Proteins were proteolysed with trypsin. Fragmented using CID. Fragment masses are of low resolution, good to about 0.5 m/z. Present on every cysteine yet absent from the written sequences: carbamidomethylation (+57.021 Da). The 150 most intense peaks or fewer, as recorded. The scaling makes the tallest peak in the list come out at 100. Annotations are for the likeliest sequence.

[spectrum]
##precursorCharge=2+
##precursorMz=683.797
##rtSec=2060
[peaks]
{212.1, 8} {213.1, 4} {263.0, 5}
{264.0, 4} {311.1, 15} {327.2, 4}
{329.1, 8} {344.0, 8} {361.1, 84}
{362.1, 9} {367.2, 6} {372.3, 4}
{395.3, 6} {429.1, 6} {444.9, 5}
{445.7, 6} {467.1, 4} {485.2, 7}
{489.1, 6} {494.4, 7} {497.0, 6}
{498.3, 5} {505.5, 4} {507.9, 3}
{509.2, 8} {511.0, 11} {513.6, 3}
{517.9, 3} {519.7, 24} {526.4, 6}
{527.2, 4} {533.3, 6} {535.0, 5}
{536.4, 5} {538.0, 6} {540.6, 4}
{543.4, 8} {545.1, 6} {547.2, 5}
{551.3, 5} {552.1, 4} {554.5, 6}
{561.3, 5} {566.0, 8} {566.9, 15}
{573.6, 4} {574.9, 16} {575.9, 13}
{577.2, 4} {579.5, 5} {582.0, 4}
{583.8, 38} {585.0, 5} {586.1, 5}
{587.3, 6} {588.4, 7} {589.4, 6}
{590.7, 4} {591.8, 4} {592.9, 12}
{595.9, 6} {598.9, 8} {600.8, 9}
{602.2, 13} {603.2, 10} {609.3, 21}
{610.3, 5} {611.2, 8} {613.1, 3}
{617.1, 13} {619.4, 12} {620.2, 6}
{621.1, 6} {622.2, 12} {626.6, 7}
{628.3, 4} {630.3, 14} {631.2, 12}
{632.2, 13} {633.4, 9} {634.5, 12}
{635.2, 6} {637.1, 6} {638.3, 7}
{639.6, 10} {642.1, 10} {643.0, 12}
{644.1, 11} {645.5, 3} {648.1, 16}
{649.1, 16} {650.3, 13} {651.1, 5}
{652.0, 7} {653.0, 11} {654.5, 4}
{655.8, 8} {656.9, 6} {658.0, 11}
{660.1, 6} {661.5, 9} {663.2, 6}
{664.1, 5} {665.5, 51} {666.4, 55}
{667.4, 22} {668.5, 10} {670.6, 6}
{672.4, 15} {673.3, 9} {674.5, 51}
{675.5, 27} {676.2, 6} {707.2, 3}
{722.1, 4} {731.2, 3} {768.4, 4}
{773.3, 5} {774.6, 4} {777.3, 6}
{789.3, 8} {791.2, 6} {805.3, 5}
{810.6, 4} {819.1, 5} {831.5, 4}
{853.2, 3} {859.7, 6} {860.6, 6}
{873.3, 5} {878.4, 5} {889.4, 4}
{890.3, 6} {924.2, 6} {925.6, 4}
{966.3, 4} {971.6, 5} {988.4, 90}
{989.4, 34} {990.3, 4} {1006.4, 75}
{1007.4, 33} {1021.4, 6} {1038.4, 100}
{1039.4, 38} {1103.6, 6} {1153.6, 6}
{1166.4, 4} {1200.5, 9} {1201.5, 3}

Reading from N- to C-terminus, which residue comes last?
Methionine [M].

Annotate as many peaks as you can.
y3+ 361.1, y4+ 489.1, y6+ 707.2, y9+ 1038.4, y9++ 519.7, y10+ 1166.4, y10++ 583.8, y11++ 619.4, b3+ 329.1, b7+ 791.2, b8+ 878.4, b9+ 1006.4, b10+ 1103.6, b3-H2O+ 311.1, b9-H2O+ 988.4, b11-NH3+ 1200.5, prec-H2O++ 674.5, y3+ isotope 362.1, b9-H2O+ isotope 989.4, b9+ isotope 1007.4, y9+ isotope 1039.4, b11-NH3+ isotope 1201.5

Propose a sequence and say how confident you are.
1. EAQPPHMSQPNM (prob. 0.99)

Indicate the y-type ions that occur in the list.
y3, y4, y6, y9, y10 and y11.

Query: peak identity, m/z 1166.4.
The ion at m/z 1166.4 is y10+, corresponding to the last 10 residues (QPPHMSQPNM), charge 1+.

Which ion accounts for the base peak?
m/z 1038.4 represents y9+, namely the last 9 residues (PPHMSQPNM), charge 1+.